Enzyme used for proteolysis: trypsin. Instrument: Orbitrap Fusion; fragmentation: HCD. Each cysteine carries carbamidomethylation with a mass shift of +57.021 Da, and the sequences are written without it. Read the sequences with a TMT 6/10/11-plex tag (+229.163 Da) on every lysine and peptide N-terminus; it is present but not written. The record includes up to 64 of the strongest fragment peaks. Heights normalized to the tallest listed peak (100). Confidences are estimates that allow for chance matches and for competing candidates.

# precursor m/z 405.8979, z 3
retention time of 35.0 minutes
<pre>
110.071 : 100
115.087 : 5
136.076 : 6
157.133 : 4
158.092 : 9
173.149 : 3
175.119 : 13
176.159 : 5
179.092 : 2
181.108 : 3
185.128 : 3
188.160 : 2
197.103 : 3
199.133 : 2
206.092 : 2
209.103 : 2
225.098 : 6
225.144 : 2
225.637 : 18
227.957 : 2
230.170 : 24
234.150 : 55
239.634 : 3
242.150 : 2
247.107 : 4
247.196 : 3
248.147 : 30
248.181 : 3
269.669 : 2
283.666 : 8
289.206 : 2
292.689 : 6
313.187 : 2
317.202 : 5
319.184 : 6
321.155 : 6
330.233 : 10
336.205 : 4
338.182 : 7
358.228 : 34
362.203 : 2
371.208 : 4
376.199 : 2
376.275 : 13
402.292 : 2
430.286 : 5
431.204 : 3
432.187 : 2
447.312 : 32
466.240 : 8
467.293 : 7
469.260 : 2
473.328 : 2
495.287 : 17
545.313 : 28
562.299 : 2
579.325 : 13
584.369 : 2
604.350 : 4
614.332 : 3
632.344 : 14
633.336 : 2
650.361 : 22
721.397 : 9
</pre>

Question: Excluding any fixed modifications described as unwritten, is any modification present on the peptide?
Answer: Nope.

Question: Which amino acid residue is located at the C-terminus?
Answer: Arginine, i.e. R.

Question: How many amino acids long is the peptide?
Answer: It has 8 residues.

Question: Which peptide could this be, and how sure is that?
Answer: {"QHAALQYR": "99%"}

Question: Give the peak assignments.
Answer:
m/z 110.071: immonium H
m/z 136.076: immonium Y
m/z 157.133: int AL-CO
m/z 158.092: y1-NH3
m/z 175.119: y1
m/z 181.108: int HA-CO
m/z 185.128: int AL
m/z 209.103: int HA
m/z 230.170: cleaved tag
m/z 239.634: b2-NH3(2+)
m/z 242.150: int LQ
m/z 248.147: b2(2+)
m/z 283.666: b3(2+)
m/z 313.187: int ALQ
m/z 319.184: b4(2+)
m/z 321.155: y2-NH3
m/z 330.233: a1
m/z 338.182: y2
m/z 358.228: b1
m/z 466.240: y3
m/z 467.293: a2
m/z 495.287: b2
m/z 562.299: y4-NH3
m/z 579.325: y4
m/z 633.336: y5-NH3
m/z 650.361: y5
m/z 721.397: y6

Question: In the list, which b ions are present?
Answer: b1, b2, b3 and b4.

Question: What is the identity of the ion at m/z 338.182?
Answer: m/z 338.182: y2, the last 2 residues (YR), charge 1+.

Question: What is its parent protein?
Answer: RE68879p (Dmel\CG17168, Q9W5Q1), residues 324 to 331.